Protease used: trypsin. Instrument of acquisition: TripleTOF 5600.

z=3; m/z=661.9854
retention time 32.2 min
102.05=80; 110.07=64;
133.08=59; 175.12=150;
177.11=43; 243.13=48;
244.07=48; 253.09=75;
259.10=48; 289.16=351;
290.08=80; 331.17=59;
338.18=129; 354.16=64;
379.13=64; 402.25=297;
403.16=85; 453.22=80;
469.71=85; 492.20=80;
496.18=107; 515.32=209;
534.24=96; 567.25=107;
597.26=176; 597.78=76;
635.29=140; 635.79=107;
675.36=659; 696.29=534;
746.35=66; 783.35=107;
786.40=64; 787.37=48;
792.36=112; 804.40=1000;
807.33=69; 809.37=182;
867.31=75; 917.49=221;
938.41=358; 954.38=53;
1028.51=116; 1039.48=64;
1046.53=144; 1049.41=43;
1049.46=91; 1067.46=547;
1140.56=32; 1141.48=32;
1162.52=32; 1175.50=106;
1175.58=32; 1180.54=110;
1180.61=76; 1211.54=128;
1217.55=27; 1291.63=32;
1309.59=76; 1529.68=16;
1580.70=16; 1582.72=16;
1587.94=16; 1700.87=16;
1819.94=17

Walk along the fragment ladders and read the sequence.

Precursor m/z = 661.9854, charge = 3+, neutral mass = 1982.934 Da.

y ladder from the C-terminus, baseline water + proton = 19.018:
y1 175.12: +156.10 = R
y2 289.16: +114.04 = N
y3 402.25: +113.09 = L/I
y4 515.32: +113.07 = L/I
y5 675.36: +160.04 = C(+57.02)
y6 804.40: +129.04 = E
y7 917.49: +113.09 = L/I
y8 1046.53: +129.04 = E
y9 1175.58: +129.05 = E
The gap from the last y ion to the whole peptide (MH+) is 808.36, which corresponds to residues left unassigned

b-ion series, N-terminus onward, starting at 1.007 (a proton):
b(n) 338.18: +337.17 = residues left unassigned
b(n) 453.22: +115.04 = D
b(n) 567.25: +114.03 = N
b(n) 696.29: +129.04 = E
b(n) 809.37: +113.08 = L/I
b(n) 938.41: +129.04 = E
b(n) 1067.46: +129.05 = E
b(n) 1180.54: +113.08 = L/I
b(n) 1309.59: +129.05 = E
b(n) 1582.72: +273.13 = maybe C(+57.02) + L/I, or S + W; order not shown
Final b -> MH+ less water: 383.21 = residues left unassigned

Partial sequence: <337.17>DNELEELEC(+57.02)LLNR. I and L are not distinguished.

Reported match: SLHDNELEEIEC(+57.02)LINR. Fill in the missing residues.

SLH weighs 337.175, for the gap of 337.17.
Calculated mass 1982.937 Da; observed 1982.934 Da.

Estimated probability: 99%
Ion assignments: 175.12 (y1); 289.16 (y2); 402.25 (y3); 515.32 (y4); 675.36 (y5); 804.40 (y6); 917.49 (y7); 1046.53 (y8); 1175.58 (y9); 338.18 (b3); 453.22 (b4); 567.25 (b5); 696.29 (b6); 809.37 (b7); 938.41 (b8); 469.71 (b8++); 1067.46 (b9); 534.24 (b9++); 1180.54 (b10); 1309.59 (b11); 1582.72 (b13); 786.40 (y6-H2O); 787.37 (y6-NH3); 1028.51 (y8-H2O); 792.36 (b7-NH3); 1049.46 (b9-H2O); 1162.52 (b10-H2O); 783.35 (b13-NH3++); 253.09 (internal-HD); 290.08 (internal-EC(+57.02)); 403.16 (internal-IEC(+57.02)); 496.18 (internal-HDNE); 102.05 (imm(E)); 110.07 (imm(H))